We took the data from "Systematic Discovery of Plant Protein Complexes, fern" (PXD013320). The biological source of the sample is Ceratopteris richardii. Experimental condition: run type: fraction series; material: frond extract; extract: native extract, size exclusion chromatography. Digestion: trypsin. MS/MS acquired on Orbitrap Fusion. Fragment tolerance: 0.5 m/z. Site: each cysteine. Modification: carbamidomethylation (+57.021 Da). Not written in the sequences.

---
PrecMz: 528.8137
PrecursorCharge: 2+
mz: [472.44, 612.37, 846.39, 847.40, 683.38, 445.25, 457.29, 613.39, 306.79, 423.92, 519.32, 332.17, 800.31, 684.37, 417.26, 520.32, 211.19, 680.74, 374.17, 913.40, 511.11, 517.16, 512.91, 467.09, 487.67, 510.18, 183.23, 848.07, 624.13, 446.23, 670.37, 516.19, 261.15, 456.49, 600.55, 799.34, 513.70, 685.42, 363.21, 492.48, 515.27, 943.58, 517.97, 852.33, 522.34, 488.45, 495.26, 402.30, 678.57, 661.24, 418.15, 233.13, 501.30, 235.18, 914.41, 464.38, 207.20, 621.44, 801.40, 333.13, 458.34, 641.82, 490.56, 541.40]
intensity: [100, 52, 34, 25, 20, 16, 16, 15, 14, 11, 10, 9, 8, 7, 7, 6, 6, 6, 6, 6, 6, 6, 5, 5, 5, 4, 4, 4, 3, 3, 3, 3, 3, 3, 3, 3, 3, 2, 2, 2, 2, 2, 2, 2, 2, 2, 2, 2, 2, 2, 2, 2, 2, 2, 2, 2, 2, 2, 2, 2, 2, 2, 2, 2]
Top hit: LPYAPLNLR
Assignment confidence: firm, 99%
Monoisotopic mass: 1055.6128 Da | Error: +0.1 ppm | Bond coverage: 5 of 8 | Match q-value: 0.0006 | Measured neutral mass: 1055.613 Da | Residues whose order the peaks leave open: L6-R9
Marked peaks: a2 183.23; b2 211.19; y5++ 306.79; b3 374.17; a4 417.26; y7++ 423.92; b4 445.25; b4 isotope 446.23; y8++ 472.44; y4 515.27; y5 612.37; y5 isotope 613.39; y6 683.38; y6 isotope 684.37; y7 846.39; y8 943.58